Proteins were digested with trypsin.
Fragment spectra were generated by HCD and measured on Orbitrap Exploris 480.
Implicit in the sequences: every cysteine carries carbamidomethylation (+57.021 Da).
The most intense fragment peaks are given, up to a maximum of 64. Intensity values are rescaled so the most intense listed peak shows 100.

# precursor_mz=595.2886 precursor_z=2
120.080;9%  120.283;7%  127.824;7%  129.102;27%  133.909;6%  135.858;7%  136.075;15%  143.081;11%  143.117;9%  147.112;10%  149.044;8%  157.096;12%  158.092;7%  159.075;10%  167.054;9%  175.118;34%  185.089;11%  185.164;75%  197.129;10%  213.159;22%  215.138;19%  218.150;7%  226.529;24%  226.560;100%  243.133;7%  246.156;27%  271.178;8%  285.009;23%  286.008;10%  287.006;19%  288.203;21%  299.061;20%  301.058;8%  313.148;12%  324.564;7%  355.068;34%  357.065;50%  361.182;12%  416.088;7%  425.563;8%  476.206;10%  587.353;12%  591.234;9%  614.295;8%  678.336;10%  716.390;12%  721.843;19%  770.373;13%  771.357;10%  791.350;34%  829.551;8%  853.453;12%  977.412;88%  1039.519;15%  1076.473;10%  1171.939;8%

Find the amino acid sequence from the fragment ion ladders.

Precursor neutral mass is 1188.563 Da (m/z 595.2886, charge state 2+).

y ions, from the C-terminus, starting at water plus a proton (19.018):
y1 175.118: +156.100 = R
y2 246.156: +71.038 = A
y3 361.182: +115.026 = D
y4 476.206: +115.024 = D
y5 591.234: +115.028 = D
y7 791.350: +200.116 = a gap that may be L/I + S, or T + V (this step gives no order)
y? 977.412: +186.062 = a gap that may be W, or A + D, or E + G (this step gives no order)
y? 1076.473: +99.061 = V
Gap from the last y ion to MH+: 113.10 = L/I

Combined: LV<gap 186.062><gap 200.116>DDDAR. These steps give only the mass of each gap. Mass does not tell L from I, so L stands for either.

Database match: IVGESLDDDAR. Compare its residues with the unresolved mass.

186.062: GE, 186.064 by calculation
200.116: SL, 200.116 by calculation
Its calculated mass is 1188.562 Da, and the precursor gives 1188.563.

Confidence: confident, 99%
Fragment assignments: 175.118 -> y1 | 246.156 -> y2 | 361.182 -> y3 | 476.206 -> y4 | 591.234 -> y5 | 791.350 -> y7 | 977.412 -> y9 | 1076.473 -> y10 | 213.159 -> b2 | 158.092 -> y1-NH3 | 185.164 -> a2
Probable co-eluting peptide: AAVPSGASTGEHEAVELR/3 at m/z 594.30, with 143.081 -> b2 | 288.203 -> y2 | 587.353 -> y5 | 716.390 -> y6 | 853.453 -> y7 | 1039.519 -> y9